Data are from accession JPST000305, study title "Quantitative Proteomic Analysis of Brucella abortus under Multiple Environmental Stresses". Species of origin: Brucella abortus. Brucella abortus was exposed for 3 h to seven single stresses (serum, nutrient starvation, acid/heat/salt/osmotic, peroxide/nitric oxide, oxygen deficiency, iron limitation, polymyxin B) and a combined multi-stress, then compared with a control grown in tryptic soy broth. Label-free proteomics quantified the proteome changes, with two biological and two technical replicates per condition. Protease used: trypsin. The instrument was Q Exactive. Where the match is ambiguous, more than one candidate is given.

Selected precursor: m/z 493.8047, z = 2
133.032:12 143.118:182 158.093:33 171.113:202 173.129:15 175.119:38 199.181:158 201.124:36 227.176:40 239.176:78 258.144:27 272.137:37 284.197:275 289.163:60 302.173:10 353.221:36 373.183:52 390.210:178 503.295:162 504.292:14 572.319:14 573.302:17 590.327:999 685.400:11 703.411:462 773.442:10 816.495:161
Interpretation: GLLISITGGR - near certain, 99%
PTMs: none
Chemical formula: C43H79N13O13
Calculated monoisotopic mass: 985.5920 Da
Mass error: +2.9 ppm
Explained intensity: 95%
Bond coverage: 7 of 9
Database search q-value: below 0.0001
Organism: Brucella abortus
Observed mass: 985.595 Da
Residues the ladder does not order: G1-L2
Annotation: a2 at 143.118, y1-NH3 at 158.093, b2 at 171.113, internal IS-CO at 173.129, y1 at 175.119, internal LL-CO at 199.181, internal IS at 201.124, internal LL at 227.176, y3-NH3 at 272.137, b3 at 284.197, y3 at 289.163, internal SIT at 302.173, y4-NH3 at 373.183, y4 at 390.210, y5 at 503.295, y6-H2O at 572.319, y6-NH3 at 573.302, y6 at 590.327, y7-H2O at 685.400, y7 at 703.411, y8 at 816.495